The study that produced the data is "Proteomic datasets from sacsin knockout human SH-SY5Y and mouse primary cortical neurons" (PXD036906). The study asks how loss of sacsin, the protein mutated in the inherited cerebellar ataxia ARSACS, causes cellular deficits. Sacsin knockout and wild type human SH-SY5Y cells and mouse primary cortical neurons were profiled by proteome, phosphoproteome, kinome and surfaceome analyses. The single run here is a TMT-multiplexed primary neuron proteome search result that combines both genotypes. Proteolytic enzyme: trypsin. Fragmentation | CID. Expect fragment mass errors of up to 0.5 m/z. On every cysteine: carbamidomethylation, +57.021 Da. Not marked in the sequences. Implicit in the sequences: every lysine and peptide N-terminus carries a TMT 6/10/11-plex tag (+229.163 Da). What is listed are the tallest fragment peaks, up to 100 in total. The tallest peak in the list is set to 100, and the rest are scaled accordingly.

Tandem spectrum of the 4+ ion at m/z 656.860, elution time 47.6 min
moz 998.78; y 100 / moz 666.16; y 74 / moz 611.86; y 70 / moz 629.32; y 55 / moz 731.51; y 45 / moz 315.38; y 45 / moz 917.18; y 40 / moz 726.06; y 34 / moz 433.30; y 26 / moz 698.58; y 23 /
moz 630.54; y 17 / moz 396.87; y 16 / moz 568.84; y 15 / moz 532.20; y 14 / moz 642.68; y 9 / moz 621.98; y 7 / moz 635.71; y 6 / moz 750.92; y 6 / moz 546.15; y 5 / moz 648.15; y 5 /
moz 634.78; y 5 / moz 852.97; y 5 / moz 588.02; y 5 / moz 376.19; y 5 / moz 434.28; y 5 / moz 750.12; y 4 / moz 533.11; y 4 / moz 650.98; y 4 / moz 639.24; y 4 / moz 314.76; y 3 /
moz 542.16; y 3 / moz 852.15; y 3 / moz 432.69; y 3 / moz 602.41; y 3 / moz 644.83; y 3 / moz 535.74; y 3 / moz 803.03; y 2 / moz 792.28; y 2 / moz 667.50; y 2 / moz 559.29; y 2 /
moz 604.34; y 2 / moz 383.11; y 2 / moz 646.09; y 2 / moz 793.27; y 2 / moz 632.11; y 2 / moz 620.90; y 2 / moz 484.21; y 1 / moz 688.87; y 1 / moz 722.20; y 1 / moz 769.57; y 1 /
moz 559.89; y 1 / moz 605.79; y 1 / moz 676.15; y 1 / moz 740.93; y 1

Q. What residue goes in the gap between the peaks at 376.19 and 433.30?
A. The gap comes to 57.11. The residue that fits is glycine (G), residue mass 57.02.

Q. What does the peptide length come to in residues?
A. The peptide is 20 residues long.

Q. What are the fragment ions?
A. y1 = 376.19, y2 = 433.30, y3 = 532.20, y4 = 629.32, y5 = 792.28, y5²⁺ = 396.87, b4 = 542.16, b11²⁺ = 726.06, b13²⁺ = 803.03, b14³⁺ = 568.84, b15²⁺ = 917.18, b15³⁺ = 611.86, b16²⁺ = 998.78, b16³⁺ = 666.16, b18³⁺ = 731.51, y4²⁺ or a1 = 315.38, b5 or b17³⁺ = 698.58, y2+i = 434.28, y3+i = 533.11

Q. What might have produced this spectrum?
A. IAAGRPMHCQVPGVEYPVGK [very high, 99%]

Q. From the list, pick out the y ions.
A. y1, y2, y3, y4 and y5.

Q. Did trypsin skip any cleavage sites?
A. Zero missed sites.